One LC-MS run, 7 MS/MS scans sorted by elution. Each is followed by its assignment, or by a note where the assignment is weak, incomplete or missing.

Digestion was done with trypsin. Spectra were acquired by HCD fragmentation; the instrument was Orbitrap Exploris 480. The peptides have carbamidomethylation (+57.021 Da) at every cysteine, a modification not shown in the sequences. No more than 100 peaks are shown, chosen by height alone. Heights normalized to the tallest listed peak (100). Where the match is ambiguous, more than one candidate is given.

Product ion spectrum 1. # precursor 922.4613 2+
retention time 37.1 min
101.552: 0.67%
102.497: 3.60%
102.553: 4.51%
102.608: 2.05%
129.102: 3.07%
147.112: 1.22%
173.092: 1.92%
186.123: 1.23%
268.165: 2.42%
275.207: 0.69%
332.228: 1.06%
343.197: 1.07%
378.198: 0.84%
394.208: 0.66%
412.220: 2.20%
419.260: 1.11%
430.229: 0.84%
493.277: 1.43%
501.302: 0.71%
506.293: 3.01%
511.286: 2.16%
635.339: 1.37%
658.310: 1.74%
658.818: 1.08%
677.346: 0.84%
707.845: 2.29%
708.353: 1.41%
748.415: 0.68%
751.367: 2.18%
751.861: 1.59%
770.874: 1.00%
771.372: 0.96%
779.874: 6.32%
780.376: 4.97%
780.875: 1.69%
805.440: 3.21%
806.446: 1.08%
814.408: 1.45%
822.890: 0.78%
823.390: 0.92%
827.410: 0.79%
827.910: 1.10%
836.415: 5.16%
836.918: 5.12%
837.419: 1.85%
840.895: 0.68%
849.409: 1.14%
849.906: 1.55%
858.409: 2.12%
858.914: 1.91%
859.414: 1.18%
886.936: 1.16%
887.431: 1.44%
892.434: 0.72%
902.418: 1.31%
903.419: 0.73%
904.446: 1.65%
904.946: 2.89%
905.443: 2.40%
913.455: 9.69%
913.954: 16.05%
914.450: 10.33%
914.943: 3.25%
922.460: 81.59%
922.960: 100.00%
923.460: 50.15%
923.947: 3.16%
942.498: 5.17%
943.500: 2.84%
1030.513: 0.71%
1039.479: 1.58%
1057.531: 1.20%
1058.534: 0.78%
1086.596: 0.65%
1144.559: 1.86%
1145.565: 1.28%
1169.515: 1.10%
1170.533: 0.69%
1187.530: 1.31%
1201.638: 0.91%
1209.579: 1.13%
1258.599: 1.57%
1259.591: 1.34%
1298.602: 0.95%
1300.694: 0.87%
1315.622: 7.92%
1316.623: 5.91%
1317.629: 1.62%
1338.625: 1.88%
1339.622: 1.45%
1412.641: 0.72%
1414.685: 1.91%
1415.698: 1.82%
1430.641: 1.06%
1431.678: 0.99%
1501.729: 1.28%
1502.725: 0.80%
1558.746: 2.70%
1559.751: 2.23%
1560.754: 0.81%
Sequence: no confident match
Measured neutral mass: 1842.908 Da

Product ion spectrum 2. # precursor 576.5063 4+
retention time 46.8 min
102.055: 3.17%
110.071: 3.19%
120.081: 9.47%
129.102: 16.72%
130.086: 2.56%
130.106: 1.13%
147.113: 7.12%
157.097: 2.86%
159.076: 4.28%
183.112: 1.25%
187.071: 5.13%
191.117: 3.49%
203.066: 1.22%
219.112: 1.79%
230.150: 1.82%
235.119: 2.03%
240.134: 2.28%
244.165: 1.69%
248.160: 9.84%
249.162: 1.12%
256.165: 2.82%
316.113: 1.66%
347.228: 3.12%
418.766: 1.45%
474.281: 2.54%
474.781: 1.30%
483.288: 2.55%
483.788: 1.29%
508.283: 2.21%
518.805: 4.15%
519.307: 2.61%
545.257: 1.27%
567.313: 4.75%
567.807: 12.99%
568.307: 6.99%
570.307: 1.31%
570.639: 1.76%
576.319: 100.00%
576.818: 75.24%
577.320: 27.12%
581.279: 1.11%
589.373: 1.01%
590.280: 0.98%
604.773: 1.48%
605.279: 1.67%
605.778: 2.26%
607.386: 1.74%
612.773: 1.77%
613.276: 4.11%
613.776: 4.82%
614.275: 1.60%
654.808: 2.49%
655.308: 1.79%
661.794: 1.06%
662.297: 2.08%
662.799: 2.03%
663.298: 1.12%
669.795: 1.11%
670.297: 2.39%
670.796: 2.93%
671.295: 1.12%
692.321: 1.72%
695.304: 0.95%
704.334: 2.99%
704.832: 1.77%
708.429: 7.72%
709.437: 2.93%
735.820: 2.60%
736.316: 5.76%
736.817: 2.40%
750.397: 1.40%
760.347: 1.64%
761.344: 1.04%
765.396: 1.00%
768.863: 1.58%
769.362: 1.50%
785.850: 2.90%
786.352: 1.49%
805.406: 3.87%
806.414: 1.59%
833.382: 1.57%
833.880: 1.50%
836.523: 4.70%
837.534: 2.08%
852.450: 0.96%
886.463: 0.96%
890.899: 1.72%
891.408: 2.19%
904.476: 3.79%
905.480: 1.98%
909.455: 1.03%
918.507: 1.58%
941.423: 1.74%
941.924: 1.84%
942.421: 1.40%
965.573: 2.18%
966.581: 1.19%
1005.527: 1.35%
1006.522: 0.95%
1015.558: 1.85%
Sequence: FASDTDEEVEAIRHHCEEK at M+1 (0.99)
Molecular formula: C95H144N28O37S
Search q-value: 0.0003
Measured neutral mass: 2301.996 Da (M+1 peak)
Interpreted peaks:
E immonium 102.055
H immonium 110.071
F immonium 120.081
y1-H2O 129.102
y1-NH3 130.086
y1-H2O 13C 130.106
y1 147.113
a2 191.117
b2 219.112
y9-H2O 2+ 581.279
y10 2+ 654.808
y10 2+ 13C 655.308
y17 3+ 695.304
y12-NH3 2+ 760.347
y12 2+ 768.863
y12 2+ 13C 769.362
y13 2+ 833.382
y13 2+ 13C 833.880
y14 2+ 890.899
y14 2+ 13C 891.408
y15 2+ 941.423
y15 2+ 13C 941.924
y15 2+ 13C2 942.421

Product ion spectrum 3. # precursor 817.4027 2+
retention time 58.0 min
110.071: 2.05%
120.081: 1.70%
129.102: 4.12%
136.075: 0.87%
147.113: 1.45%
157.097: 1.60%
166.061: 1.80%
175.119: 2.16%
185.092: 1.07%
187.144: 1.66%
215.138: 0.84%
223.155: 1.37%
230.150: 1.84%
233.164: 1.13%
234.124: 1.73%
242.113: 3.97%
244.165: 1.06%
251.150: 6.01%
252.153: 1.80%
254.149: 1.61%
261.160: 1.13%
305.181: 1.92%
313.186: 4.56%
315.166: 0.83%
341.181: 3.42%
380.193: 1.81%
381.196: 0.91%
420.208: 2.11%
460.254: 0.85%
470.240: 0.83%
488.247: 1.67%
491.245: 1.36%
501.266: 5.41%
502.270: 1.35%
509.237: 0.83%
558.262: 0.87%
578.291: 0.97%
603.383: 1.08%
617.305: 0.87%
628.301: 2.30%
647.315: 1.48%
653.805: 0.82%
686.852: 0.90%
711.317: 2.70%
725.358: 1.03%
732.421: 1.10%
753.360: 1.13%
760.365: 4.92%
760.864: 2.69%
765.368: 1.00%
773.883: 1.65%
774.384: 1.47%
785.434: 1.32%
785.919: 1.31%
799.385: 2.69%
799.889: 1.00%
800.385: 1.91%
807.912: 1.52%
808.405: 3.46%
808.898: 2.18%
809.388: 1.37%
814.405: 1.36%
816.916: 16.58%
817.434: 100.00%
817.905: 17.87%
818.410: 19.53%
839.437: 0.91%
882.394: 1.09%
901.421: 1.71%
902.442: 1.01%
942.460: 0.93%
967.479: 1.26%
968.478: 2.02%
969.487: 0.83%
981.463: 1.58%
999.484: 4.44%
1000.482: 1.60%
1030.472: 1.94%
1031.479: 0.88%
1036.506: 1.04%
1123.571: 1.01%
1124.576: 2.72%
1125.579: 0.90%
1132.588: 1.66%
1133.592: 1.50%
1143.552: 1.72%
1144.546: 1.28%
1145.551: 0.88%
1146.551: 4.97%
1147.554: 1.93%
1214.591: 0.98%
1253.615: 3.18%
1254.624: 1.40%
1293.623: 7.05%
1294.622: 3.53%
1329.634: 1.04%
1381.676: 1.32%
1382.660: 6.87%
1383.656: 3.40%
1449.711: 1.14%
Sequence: SPGVFFGQSVHAN[Deamidated]GTK (0.99)
Molecular formula: C73H108N20O23
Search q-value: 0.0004
Measured neutral mass: 1632.791 Da
Interpreted peaks:
H immonium 110.071
F immonium 120.081
y1-H2O 129.102
y1 147.113
a2 157.097
b2 185.092
y2-H2O 230.150
b3 242.113
internal PGV 254.149
y3 305.181
a4 313.186
internal QSV 315.166
b4 341.181
y4 420.208
a5 460.254
b5-H2O 470.240
b5 488.247
y5 491.245
b6-H2O 617.305
y6 628.301
y12 2+ 647.315
y14 2+ 725.358
y15-NH3 2+ 765.368
y15 2+ 773.883
y15 2+ 13C 774.384
y8 814.405
y9 942.460
y10 999.484
y10 13C 1000.482
b11 1143.552
b11 13C 1144.546
b11 13C2 1145.551
y11 1146.551
y11 13C 1147.554
b12 1214.591
y12 1293.623
y12 13C 1294.622
y14 1449.711

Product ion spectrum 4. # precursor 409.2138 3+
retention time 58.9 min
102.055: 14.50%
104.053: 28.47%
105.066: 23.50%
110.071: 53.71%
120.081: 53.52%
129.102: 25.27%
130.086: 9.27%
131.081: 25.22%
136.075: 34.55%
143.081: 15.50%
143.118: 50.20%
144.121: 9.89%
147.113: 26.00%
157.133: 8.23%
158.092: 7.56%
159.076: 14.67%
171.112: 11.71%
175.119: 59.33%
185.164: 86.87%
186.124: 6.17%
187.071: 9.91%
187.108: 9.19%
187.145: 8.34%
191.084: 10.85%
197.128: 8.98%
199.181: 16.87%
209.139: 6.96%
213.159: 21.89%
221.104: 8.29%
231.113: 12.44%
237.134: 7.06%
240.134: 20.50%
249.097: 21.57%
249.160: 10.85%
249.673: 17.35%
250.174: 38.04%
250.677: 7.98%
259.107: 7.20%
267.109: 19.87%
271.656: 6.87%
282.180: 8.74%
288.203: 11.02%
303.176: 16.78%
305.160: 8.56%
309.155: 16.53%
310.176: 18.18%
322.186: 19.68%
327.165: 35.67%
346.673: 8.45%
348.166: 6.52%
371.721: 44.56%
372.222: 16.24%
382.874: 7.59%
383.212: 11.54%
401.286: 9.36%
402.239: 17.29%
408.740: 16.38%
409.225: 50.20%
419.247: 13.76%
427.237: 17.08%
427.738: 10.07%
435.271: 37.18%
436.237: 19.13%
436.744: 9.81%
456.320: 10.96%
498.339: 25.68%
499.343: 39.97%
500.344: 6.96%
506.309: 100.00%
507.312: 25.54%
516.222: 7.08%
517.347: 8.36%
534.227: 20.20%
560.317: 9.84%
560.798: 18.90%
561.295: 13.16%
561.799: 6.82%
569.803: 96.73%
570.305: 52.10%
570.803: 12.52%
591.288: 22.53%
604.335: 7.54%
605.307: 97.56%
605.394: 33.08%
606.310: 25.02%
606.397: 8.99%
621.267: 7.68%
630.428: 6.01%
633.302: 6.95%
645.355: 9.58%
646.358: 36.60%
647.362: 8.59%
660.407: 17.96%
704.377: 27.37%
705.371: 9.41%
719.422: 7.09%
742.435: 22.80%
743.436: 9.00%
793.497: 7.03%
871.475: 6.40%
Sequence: SN[Ammonia-loss]GLEHVALFR (0.70)
Measured neutral mass: 1224.620 Da
Interpreted peaks:
E immonium 102.055
H immonium 110.071
F immonium 120.081
y1-NH3 158.092
y1 175.119
y2-NH3 305.160
y2 322.186
y6 2+ 371.721
y6 2+ 13C 372.222
y7-H2O 2+ 427.237
y7-H2O 2+ 13C 427.738
y3 435.271
y7 2+ 436.237
y4 506.309
y4 13C 507.312
y10-H2O 2+ 560.798
y10-H2O 2+ 13C 561.295
y10-H2O 2+ 13C2 561.799
y10 2+ 569.803
y10 2+ 13C 570.305
y10 2+ 13C2 570.803
b6 621.267
y6 742.435
y6 13C 743.436
y7 871.475

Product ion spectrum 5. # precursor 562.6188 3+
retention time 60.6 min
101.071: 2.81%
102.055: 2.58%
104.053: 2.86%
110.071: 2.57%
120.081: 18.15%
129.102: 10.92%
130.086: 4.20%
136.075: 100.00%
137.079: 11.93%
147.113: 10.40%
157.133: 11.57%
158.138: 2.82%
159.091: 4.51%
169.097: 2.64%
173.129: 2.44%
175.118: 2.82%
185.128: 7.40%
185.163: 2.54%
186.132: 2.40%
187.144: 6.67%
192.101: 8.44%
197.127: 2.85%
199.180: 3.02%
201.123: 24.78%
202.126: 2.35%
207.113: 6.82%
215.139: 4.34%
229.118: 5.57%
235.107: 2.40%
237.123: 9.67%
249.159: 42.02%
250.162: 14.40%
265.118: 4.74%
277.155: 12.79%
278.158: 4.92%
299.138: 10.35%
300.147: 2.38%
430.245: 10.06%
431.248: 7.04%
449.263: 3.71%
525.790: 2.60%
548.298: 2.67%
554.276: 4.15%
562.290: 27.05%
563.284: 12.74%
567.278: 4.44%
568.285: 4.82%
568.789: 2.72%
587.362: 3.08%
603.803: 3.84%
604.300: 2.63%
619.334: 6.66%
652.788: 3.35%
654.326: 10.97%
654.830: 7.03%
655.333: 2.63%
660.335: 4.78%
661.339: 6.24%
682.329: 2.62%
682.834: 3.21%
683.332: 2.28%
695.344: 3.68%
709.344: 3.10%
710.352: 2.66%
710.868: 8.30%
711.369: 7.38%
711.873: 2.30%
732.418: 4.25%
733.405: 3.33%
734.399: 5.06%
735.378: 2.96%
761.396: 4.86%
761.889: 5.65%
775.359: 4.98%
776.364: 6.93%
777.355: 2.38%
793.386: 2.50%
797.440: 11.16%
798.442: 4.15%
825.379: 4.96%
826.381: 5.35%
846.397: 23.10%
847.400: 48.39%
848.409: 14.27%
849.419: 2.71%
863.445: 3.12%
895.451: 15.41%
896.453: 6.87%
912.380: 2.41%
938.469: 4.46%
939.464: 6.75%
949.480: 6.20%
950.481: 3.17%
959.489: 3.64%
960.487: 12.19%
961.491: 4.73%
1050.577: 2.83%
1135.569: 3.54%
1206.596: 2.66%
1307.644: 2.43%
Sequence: YTITAWTDKDTIEK at M+1 (0.95)
Molecular formula: C76H117N17O26
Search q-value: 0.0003
Measured neutral mass: 1684.835 Da (M+1 peak)
Interpreted peaks:
E immonium 102.055
y1-H2O 129.102
y1-NH3 130.086
Y immonium 136.075
Y immonium 13C 137.079
y1 147.113
W immonium 159.091
a2 237.123
b2 265.118
y9 2+ 568.285
y9 2+ 13C 568.789
y10 2+ 603.803
y10 2+ 13C 604.300
y11 2+ 654.326
y11 2+ 13C 654.830
y11 2+ 13C2 655.333
y12 2+ 710.868
y12 2+ 13C 711.369
y12 2+ 13C2 711.873
y6 733.405
y13 2+ 761.396
y8 949.480
y8 13C 950.481
y9 1135.569
y10 1206.596
y11 1307.644

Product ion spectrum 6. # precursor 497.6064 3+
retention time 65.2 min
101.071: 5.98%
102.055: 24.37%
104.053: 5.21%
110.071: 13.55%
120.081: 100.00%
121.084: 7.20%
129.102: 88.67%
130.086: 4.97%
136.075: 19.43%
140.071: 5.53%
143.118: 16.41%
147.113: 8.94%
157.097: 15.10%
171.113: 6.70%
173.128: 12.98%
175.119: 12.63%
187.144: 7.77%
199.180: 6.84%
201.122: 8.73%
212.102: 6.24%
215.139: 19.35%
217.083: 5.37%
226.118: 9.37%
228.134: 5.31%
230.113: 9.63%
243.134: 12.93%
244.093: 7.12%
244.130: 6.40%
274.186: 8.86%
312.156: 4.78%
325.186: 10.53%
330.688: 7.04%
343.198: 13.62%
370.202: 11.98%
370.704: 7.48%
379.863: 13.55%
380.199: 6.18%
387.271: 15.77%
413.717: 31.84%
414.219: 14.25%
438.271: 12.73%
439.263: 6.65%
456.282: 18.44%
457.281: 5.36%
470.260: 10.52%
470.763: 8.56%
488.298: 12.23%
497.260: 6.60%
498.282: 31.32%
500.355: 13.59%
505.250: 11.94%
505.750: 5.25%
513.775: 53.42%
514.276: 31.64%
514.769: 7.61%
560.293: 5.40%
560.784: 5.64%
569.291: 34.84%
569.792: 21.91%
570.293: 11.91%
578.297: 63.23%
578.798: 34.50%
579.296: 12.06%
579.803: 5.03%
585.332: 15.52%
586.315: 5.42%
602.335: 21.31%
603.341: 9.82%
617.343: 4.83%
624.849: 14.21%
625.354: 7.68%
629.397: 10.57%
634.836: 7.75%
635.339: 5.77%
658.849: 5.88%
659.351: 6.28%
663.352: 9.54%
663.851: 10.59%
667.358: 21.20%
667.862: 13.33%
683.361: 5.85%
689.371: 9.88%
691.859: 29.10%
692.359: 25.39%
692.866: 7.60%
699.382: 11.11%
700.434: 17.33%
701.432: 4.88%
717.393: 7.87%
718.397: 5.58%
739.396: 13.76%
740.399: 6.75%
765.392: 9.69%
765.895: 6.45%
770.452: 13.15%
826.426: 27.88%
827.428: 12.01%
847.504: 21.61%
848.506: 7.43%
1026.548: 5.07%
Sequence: GVNEDKFAEIIVR at M+1 (0.99)
Molecular formula: C66H108N18O21
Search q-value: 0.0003
Measured neutral mass: 1489.797 Da (M+1 peak)
Interpreted peaks:
E immonium 102.055
F immonium 120.081
F immonium 13C 121.084
a2 129.102
b2 157.097
y1 175.119
y2 274.186
y3 387.271
y8 2+ 488.298
y4 500.355
y5 629.397
y11-NH3 2+ 658.849
y11-NH3 2+ 13C 659.351
y11 2+ 667.358
y11 2+ 13C 667.862
y6 700.434
y6 13C 701.432
y7 847.504
y7 13C 848.506

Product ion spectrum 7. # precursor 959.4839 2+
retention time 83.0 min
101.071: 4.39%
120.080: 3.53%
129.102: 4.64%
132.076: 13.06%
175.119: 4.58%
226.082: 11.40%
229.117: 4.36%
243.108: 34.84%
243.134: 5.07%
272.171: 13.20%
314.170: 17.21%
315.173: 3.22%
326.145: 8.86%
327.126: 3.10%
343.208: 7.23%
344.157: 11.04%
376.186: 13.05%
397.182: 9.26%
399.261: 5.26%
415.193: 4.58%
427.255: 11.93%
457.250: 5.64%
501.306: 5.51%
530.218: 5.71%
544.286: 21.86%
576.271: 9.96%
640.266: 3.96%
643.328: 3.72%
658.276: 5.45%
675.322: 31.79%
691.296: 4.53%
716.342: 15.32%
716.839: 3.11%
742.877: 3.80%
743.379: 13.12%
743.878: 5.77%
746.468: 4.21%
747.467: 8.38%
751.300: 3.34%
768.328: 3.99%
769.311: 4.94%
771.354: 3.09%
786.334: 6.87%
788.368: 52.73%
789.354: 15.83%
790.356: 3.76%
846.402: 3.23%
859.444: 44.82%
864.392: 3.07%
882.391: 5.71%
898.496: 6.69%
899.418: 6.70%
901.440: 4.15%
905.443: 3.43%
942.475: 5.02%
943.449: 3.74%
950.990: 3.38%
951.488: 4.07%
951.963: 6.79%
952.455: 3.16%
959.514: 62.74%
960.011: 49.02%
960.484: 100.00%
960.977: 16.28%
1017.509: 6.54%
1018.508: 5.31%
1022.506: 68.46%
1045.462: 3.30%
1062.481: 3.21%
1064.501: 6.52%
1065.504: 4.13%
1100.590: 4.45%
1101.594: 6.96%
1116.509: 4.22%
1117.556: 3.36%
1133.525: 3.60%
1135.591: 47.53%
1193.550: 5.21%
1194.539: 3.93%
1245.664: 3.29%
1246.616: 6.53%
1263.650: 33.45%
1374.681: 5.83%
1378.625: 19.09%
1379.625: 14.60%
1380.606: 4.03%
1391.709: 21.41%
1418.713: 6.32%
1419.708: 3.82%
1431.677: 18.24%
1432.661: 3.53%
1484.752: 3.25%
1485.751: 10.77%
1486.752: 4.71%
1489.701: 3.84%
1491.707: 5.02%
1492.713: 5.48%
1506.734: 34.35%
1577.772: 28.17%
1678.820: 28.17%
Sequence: IEALIGQEYIPN[Deamidated]GTENR (0.98)
Molecular formula: C83H132N22O30
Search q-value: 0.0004
Measured neutral mass: 1916.953 Da
Interpreted peaks:
Q immonium 101.071
y1 175.119
b2 243.134
b3 314.170
b3 13C 315.173
a4 399.261
b4 427.255
y5 576.271
y6 691.296
y7 788.368
y8 901.440
b9 1017.509
b9 13C 1018.508
y9 1064.501
y9 13C 1065.504
y10 1193.550
y12 1378.625
y12 13C 1379.625
y13 1491.707
y13 13C 1492.713